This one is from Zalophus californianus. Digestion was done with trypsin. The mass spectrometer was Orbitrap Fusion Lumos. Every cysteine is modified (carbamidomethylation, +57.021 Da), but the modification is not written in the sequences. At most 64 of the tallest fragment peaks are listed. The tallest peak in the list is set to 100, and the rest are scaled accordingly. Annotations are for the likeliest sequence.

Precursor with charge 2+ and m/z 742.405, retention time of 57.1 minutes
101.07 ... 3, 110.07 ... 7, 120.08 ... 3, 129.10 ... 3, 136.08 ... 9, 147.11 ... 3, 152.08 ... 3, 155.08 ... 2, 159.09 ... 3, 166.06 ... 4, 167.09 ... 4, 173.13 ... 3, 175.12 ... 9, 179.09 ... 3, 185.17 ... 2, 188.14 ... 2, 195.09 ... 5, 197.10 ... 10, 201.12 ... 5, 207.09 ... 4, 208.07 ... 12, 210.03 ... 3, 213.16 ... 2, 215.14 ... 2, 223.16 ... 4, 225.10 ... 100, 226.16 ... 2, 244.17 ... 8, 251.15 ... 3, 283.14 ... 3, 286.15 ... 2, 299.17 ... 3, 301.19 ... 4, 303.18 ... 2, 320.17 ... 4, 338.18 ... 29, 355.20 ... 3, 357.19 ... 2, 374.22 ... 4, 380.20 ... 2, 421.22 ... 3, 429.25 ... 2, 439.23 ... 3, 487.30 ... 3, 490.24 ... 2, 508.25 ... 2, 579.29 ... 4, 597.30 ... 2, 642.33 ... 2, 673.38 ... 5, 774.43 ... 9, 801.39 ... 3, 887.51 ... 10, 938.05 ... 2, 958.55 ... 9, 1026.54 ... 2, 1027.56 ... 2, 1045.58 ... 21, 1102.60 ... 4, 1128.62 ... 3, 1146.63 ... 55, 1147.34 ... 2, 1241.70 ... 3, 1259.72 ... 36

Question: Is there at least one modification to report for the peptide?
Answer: No reportable modification.

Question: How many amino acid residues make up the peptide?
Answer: Peptide length = 13 residues.

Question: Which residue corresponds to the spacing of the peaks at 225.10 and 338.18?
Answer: The step is 113.08; leucine or isoleucine (L/I) has residue mass 113.08 and matches it.

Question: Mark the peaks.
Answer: 175.12 (y1), 303.18 (y2), 374.22 (y3), 487.30 (y4), 673.38 (y5), 774.43 (y6), 887.51 (y7), 958.55 (y8), 1045.58 (y9), 1146.63 (y10), 1259.72 (y11), 225.10 (b2), 338.18 (b3), 439.23 (b4), 597.30 (b6), 286.15 (y2-NH3), 357.19 (y3-NH3), 1128.62 (y10-H2O), 1241.70 (y11-H2O), 207.09 (b2-H2O), 320.17 (b3-H2O), 421.22 (b4-H2O), 508.25 (b5-H2O), 579.29 (b6-H2O), 197.10 (a2), 215.14 (IT internal), 223.16 (HI-CO internal), 251.15 (HI internal), 101.07 (imm. Q), 110.07 (imm. H), 159.09 (imm. W)

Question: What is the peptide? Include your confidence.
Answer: SHITSALTWLAQR
Confidence: 0.99
Next best: none found

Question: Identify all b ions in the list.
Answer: b2, b3, b4 and b6.

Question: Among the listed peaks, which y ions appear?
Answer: y1, y2, y3, y4, y5, y6, y7, y8, y9, y10 and y11.